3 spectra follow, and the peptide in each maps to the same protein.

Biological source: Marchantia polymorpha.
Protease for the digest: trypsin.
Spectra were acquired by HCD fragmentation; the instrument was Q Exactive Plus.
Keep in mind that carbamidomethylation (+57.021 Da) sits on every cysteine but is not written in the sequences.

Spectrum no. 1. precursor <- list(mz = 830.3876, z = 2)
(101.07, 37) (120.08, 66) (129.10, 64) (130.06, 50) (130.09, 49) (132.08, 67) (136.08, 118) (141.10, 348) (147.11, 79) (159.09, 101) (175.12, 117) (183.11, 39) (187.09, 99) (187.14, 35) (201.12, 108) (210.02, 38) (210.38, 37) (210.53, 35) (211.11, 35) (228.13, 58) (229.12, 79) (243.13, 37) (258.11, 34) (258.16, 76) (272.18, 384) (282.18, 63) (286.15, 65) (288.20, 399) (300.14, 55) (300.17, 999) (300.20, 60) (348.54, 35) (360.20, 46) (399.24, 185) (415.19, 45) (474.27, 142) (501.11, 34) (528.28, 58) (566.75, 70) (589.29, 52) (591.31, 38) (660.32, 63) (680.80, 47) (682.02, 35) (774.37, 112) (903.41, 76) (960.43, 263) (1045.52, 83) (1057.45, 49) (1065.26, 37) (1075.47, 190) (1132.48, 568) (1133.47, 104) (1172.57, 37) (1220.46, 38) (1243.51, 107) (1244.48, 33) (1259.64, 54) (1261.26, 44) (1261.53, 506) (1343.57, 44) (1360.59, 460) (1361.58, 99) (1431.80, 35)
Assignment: LWVEGN[Deamidated]GENADADLR, probability 99%
Explained peaks:
159.09  imm. W
175.12  y1
201.12  VE-CO internal
229.12  VE internal
258.16  WV-CO internal
272.18  a2
286.15  WV internal
288.20  y2
300.17  b2
399.24  b3
415.19  WVE internal
474.27  y4
528.28  b4
566.75  y11++
589.29  y5
660.32  y6
680.80  y13++
774.37  y7
903.41  y8
960.43  y9
1057.45  y10-H2O
1075.47  y10
1132.48  y11
1243.51  y12-H2O
1261.53  y12
1343.57  y13-NH3
1360.59  y13

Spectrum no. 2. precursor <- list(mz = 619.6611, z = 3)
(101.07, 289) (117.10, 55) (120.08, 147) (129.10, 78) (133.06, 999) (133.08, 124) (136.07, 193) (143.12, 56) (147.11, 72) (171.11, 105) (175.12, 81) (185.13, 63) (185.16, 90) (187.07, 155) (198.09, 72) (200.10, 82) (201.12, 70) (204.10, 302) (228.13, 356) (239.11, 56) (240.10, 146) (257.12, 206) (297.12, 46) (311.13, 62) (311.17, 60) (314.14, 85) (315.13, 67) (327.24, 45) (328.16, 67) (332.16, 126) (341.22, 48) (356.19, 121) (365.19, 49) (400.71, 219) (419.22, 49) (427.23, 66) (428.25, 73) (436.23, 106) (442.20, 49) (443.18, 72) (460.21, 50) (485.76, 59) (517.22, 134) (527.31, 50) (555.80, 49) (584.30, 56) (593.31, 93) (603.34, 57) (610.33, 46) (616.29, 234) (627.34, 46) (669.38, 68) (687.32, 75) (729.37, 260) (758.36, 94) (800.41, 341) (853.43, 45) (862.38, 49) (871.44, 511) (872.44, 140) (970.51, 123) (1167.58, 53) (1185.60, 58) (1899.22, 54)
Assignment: SDKDAVLAAVQSIVQQAN, probability 99%
Explained peaks:
101.07  imm. Q
133.06  y1
143.12  AV-CO internal
171.11  AV internal
185.13  LA internal
187.07  y2-NH3
200.10  QA internal
201.12  SI internal
204.10  y2
228.13  VQ internal
257.12  QQ internal
314.14  y3-H2O
315.13  y3-NH3
328.16  QQA internal
332.16  y3
341.22  IVQ internal
356.19  b7-H2O++
365.19  b7++
400.71  b8++
427.23  b9-H2O++
428.25  VQSI internal
436.23  b9++
442.20  y4-H2O
443.18  y4-NH3
460.21  y4
485.76  b10++
517.22  b5
584.30  b12-H2O++
593.31  b12++
616.29  b6
729.37  b7
800.41  b8
853.43  b9-H2O
871.44  b9
970.51  b10
1167.58  b12-H2O
1185.60  b12

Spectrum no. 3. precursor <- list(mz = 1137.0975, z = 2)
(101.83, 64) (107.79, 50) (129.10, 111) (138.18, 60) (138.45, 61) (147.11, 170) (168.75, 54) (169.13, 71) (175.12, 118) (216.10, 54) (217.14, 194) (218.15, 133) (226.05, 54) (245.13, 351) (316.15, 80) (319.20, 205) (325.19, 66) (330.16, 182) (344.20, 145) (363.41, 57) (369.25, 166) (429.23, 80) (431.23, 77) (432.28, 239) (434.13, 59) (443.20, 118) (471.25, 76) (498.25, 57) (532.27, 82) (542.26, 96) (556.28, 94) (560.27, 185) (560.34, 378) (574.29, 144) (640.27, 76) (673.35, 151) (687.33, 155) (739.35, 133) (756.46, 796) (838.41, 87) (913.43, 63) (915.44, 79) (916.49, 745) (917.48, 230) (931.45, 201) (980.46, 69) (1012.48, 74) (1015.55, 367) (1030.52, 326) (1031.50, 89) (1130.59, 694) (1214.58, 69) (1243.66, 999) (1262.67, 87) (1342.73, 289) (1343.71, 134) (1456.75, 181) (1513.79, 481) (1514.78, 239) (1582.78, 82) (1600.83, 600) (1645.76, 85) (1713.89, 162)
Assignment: LMVSELSGNVIDVCPVGALTAK, probability 99%
Explained peaks:
129.10  y1-H2O
147.11  y1
217.14  a2
218.15  y2
245.13  b2
316.15  VSE internal
319.20  y3
325.19  PVGA internal
330.16  SEL internal
344.20  b3
429.23  VSEL internal
431.23  b4
432.28  y4
532.27  a5
542.26  b5-H2O
560.27  b5
560.34  y6
673.35  b6
756.46  y8
913.43  b9-H2O
916.49  y9
931.45  b9
1015.55  y10
1030.52  b10
1130.59  y11
1243.66  y12
1342.73  y13
1513.79  y15
1600.83  y16
1713.89  y17

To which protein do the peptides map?
NADH dehydrogenase [ubiquinone] iron-sulfur protein 1, mitochondrial (AXG93_2423s1290, A0A176VNQ2).

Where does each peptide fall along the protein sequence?
LMVSELSGNVIDVCPVGALTAK (299-320), LWVEGNGENADADLR (452-466), SDKDAVLAAVQSIVQQAN (568-585).

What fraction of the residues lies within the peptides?
Residue count: 55 covered of 793 total (7%).